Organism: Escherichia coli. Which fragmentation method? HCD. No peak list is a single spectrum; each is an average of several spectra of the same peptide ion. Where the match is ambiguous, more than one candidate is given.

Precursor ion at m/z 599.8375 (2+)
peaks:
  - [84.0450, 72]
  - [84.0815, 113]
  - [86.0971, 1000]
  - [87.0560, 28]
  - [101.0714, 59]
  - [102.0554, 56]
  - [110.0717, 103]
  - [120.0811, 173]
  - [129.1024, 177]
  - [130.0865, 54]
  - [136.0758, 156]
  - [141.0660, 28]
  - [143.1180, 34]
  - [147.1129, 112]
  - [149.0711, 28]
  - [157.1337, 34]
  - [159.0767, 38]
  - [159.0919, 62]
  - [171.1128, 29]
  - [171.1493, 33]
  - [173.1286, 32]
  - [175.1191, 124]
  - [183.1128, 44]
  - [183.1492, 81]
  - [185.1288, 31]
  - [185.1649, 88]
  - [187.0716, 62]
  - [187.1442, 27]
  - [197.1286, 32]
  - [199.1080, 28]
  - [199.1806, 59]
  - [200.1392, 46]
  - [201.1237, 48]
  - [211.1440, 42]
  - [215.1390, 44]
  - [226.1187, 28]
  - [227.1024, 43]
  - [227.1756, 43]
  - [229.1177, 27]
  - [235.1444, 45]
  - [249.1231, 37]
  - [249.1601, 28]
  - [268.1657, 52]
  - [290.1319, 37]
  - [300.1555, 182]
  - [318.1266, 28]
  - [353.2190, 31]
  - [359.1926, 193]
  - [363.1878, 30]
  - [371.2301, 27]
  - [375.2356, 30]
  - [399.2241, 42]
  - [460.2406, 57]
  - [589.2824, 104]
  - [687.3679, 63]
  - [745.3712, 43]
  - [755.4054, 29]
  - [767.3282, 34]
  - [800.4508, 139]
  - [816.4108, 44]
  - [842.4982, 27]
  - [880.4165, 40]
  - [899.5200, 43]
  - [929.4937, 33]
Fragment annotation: 147.1129 y1 | 359.1926 y3 | 460.2406 y4 | 687.3679 y6 | 800.4508 y7 | 899.5200 y8 | 187.0716 b2 | 300.1555 b3 | 399.2241 b4 | 129.1024 y1-H2O | 130.0865 y1-NH3 | 159.0767 a2 | 371.2301 a4 | 171.1128 TP-CO internal | 187.1442 LT-CO internal | 197.1286 LT-H2O internal | 199.1080 TP internal | 201.1237 DL-CO internal | 215.1390 LT internal | 229.1177 DL internal | 84.0815 imm K-NH3 | 86.0971 imm L/I | 87.0560 imm N
What it could be:
  ADLVINLTPDK (high, 99%)
Modifications: none
Formula: C53H91N13O18
Matched intensity: 54%
Source protein: Ketol-acid reductoisomerase (NADP(+)) (ilvC, P05793)
Protein positions: 99-109
Order not shown by the fragments: A1-D2, N6-L7, P9-D10